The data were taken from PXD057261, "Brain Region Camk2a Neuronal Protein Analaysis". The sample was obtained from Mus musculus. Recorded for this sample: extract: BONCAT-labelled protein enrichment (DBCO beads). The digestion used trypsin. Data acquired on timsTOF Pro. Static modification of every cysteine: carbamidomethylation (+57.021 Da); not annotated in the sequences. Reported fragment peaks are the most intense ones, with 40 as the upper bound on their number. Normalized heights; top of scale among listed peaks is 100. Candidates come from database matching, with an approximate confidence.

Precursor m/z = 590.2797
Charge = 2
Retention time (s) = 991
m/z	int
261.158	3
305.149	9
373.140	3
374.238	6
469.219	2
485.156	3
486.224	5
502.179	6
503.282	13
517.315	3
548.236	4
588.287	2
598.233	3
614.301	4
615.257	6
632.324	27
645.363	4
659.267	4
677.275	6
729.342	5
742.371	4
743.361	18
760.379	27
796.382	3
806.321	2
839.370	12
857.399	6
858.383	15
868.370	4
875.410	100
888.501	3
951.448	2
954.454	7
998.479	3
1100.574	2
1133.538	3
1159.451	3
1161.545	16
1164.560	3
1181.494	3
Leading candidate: (fo)-YIDQEELNK
Conf.: tentative
Precursor neutral mass: 1178.545 Da
Annotation:
| m/z | ion |
|---|---|
| 261.158 | y2+ |
| 305.149 | b2+ |
| 374.238 | y3+ |
| 502.179 | internal DQEE |
| 503.282 | y4+ |
| 548.236 | b4+ |
| 632.324 | y5+ |
| 659.267 | b5-H2O+ |
| 677.275 | b5+ |
| 742.371 | y6-H2O+ |
| 743.361 | y6-NH3+ |
| 760.379 | y6+ |
| 806.321 | b6+ |
| 857.399 | y7-H2O+ |
| 858.383 | y7-NH3+ |
| 875.410 | y7+ |